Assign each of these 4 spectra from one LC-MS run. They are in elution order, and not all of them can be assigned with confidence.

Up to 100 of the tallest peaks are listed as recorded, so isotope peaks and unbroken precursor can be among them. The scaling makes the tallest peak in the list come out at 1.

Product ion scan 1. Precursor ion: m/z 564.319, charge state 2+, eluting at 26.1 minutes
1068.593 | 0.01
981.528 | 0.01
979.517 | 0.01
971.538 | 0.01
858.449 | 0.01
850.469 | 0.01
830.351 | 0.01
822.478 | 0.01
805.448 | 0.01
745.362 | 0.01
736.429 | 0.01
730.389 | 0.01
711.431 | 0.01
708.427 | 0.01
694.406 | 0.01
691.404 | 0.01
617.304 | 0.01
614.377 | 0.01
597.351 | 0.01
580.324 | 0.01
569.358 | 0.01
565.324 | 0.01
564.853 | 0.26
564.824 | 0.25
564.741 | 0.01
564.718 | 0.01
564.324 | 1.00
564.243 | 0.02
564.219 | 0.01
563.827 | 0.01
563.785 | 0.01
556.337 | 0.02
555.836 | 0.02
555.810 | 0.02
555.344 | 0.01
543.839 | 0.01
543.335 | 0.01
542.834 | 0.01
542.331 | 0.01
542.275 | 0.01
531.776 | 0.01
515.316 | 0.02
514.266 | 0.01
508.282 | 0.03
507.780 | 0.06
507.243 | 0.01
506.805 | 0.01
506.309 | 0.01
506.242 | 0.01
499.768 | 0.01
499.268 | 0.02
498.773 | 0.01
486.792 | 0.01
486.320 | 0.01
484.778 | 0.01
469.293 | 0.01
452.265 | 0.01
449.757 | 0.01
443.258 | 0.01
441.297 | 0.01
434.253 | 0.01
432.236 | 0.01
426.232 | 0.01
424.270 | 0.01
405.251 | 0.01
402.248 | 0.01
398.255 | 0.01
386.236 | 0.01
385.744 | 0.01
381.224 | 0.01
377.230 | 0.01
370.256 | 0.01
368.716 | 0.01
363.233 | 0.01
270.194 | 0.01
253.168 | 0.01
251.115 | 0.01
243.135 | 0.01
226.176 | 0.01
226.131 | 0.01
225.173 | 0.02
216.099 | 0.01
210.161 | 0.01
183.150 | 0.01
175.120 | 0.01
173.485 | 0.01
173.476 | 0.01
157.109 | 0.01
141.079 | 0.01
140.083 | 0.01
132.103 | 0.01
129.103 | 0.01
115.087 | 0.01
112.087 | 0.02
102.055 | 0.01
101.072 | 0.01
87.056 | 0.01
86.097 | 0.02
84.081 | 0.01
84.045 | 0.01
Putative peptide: RLQAQRNEL (prob. 0.99)
Modifications: none; Calculated monoisotopic mass: 1126.6207 Da; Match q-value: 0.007; Source protein: 26S proteasome regulatory subunit 8 (PSMC5, P62195)
Interpreted peaks:
| m/z | ion |
|---|---|
| 132.103 | y1 |
| 730.389 | y6 |
| 858.449 | y7 |
| 971.538 | y8 |
| 270.194 | b2 |
| 398.255 | b3 |
| 469.293 | b4 |
| 597.351 | b5 |
| 377.230 | b6²⁺ |
| 434.253 | b7²⁺ |
| 498.773 | b8²⁺ |
| 243.135 | y2-H2O |
| 514.266 | y4-NH3 |
| 253.168 | b2-NH3 |
| 381.224 | b3-NH3 |
| 452.265 | b4-NH3 |
| 580.324 | b5-NH3 |
| 736.429 | b6-NH3 |
| 368.716 | b6-NH3²⁺ |
| 850.469 | b7-NH3 |
| 979.517 | b8-NH3 |
| 370.256 | a3 |
| 441.297 | a4 |
| 569.358 | a5 |
| 555.810 | prec-NH3²⁺ |
| 564.324 | prec²⁺ |
| 84.045 | imm E-H2O |
| 86.097 | imm L/I |
| 87.056 | imm N |
| 101.072 | imm Q |
| 102.055 | imm E |
| 112.087 | imm R-NH3 |
| 564.824 | prec²⁺ M+1 |
| 565.324 | prec²⁺ M+2 |

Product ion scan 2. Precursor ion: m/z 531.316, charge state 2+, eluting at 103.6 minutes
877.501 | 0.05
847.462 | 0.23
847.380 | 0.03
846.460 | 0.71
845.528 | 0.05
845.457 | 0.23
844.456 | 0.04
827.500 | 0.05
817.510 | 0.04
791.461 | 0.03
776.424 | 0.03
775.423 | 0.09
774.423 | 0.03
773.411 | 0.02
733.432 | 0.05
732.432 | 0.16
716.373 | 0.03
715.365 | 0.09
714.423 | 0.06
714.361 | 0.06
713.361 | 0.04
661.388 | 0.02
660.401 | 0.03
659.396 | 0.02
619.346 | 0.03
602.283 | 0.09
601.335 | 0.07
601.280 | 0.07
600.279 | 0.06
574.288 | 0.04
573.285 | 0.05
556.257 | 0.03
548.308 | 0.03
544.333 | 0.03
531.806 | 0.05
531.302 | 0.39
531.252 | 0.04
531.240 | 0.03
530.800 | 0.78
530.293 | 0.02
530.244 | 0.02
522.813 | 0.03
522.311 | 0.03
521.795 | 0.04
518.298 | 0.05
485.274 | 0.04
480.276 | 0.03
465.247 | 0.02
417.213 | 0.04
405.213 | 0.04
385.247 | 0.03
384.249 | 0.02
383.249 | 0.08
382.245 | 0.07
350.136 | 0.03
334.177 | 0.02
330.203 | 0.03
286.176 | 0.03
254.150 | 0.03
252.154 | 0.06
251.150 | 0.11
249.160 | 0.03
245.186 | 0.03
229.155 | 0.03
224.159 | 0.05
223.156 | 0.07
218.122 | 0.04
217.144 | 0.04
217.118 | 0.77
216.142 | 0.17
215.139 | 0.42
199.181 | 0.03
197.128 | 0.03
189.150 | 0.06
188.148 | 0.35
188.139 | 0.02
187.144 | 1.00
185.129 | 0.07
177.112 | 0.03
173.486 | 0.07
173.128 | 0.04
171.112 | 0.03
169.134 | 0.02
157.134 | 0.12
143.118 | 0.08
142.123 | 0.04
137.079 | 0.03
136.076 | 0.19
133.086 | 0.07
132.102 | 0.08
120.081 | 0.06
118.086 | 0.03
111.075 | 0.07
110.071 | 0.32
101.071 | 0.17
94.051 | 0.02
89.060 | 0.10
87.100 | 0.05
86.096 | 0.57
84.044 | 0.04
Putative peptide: ALYGITLIPT (prob. 0.95)
Modifications: none; Calculated monoisotopic mass: 1060.6168 Da; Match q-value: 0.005; Source protein: Stearoyl-CoA desaturase (SCD, O00767)
Interpreted peaks:
| m/z | ion |
|---|---|
| 217.118 | y2 |
| 330.203 | y3 |
| 544.333 | y5 |
| 877.501 | y8 |
| 185.129 | b2 |
| 405.213 | b4 |
| 518.298 | b5 |
| 619.346 | b6 |
| 732.432 | b7 |
| 601.335 | b6-H2O |
| 714.423 | b7-H2O |
| 827.500 | b8-H2O |
| 157.134 | a2 |
| 522.311 | prec-H2O²⁺ |
| 334.177 | int LYG |
| 385.247 | int GITL |
| 86.096 | imm L/I |
| 136.076 | imm Y |
| 87.100 | imm L/I M+1 |
| 137.079 | imm Y M+1 |
| 218.122 | y2 M+1 |
| 522.813 | prec-H2O²⁺ M+1 |
| 733.432 | b7 M+1 |

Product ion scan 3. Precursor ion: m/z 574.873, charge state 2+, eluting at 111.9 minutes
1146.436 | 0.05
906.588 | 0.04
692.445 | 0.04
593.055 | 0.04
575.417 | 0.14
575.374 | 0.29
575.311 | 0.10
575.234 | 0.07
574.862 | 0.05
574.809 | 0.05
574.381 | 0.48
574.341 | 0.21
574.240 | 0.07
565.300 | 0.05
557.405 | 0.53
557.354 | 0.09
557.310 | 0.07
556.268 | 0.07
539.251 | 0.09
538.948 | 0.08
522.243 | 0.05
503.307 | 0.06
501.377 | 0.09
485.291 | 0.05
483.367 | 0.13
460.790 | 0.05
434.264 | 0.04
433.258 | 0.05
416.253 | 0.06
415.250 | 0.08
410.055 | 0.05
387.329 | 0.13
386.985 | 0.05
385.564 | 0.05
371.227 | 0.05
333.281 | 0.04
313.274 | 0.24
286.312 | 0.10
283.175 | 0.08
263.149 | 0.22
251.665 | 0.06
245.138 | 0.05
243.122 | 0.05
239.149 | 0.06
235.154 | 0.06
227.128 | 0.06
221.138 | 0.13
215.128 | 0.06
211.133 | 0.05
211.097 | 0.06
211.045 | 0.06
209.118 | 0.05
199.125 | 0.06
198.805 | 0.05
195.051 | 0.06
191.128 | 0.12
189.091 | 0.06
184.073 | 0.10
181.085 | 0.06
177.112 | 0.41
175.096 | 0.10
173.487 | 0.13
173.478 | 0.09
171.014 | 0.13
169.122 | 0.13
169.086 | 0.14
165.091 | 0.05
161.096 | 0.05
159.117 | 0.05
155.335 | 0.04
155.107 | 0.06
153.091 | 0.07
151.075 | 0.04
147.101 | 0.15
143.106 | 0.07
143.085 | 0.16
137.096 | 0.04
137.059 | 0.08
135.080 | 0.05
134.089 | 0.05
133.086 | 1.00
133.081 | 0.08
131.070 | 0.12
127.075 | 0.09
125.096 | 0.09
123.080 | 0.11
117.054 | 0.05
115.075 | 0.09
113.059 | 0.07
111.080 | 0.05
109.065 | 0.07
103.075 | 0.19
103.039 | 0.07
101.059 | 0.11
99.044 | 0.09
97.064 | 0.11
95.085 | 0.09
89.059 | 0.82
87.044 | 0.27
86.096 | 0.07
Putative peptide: unknown

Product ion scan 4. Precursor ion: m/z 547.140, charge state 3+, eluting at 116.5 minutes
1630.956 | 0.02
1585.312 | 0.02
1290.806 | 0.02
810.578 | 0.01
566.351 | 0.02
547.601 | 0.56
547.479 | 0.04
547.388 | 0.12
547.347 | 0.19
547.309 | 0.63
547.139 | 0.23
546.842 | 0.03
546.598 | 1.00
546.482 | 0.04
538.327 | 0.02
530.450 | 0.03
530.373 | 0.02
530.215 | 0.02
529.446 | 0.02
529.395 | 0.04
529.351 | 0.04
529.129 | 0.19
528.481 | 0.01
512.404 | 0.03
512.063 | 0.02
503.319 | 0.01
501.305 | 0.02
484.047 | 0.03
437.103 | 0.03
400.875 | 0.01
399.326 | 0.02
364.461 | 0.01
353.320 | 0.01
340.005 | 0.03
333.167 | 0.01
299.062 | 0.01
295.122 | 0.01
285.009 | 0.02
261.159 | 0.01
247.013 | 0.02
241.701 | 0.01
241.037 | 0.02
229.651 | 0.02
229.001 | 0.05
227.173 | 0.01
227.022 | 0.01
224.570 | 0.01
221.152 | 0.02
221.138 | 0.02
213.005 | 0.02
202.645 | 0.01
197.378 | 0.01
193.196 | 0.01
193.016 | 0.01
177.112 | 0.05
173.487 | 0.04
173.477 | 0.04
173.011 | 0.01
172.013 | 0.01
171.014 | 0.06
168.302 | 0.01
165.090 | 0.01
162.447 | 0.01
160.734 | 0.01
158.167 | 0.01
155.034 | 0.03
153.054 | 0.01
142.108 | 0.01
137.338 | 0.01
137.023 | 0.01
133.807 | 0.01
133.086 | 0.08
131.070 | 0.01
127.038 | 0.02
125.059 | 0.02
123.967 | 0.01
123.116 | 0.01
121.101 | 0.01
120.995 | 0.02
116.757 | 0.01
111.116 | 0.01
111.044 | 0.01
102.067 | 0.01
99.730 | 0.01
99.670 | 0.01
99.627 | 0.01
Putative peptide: unknown

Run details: Source species: Homo sapiens. The sample: run type: fraction series; strain: SK-N-MC expressing HLA-A*02:01; material: cells; health: Ewing sarcoma; treatment: interferon gamma; dose: 100 IU/mL; time: 24 h; extract: HLA class I peptides (bb7.2 immunoprecipitation); fraction: 2. The peptides were analyzed without enzymatic digestion. The spectra come from Orbitrap Fusion, and fragmentation was by HCD.